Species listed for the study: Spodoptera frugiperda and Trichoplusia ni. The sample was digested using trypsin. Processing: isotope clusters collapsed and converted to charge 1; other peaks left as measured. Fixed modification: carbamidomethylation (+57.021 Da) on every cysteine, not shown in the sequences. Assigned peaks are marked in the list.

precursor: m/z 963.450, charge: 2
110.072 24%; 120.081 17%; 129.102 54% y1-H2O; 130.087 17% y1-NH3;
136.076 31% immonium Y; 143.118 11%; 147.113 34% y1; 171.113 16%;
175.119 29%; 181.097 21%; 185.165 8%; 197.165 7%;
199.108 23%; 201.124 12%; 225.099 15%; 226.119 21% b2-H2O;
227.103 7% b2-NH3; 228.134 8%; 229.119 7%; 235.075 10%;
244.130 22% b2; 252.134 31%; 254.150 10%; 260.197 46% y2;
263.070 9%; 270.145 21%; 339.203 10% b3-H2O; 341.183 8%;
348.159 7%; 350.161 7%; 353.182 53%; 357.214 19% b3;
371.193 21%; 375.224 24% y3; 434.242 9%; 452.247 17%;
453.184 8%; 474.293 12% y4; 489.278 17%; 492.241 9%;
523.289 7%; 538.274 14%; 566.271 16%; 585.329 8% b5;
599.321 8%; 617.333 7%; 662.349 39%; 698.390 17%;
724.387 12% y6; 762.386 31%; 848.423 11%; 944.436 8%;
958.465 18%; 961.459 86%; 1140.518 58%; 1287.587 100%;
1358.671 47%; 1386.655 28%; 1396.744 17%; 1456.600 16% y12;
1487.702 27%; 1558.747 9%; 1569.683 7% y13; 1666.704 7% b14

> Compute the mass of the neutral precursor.
1924.885 Da, found by subtracting 1.00728 from the m/z and multiplying the difference by 2.

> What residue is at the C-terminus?
K = lysine.

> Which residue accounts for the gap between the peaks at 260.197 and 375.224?
Observed 115.027, residue mass 115.027, matched to aspartate (D).

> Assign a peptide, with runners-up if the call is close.
1) KDLLDDDEEESYVDLK (confident, 99%)